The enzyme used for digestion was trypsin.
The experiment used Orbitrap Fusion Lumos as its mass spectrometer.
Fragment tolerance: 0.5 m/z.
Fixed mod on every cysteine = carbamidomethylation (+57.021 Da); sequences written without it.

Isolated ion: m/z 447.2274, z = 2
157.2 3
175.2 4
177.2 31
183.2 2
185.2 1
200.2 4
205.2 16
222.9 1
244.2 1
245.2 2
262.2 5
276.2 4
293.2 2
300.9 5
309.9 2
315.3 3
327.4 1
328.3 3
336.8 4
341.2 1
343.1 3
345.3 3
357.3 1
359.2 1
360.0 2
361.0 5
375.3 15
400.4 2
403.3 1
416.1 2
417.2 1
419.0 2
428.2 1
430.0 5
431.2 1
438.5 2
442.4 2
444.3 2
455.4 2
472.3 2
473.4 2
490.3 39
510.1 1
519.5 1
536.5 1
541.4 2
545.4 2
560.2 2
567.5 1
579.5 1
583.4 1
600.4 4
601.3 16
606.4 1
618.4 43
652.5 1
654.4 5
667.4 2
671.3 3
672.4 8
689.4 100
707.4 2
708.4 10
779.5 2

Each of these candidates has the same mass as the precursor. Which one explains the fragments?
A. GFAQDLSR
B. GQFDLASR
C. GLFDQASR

Answer: A (GFAQDLSR). Matching the b and y ions to the spectrum gives 13 for A, 4 for B and 3 for C.

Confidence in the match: 99%
Identified fragments:
175.2  y1
262.2  y2
375.3  y3
490.3  y4
618.4  y5
309.9  y5(2+)
689.4  y6
345.3  y6(2+)
205.2  b2
276.2  b3
157.2  y1-H2O
473.4  y4-NH3
600.4  y5-H2O
601.3  y5-NH3
671.3  y6-H2O
672.4  y6-NH3
177.2  a2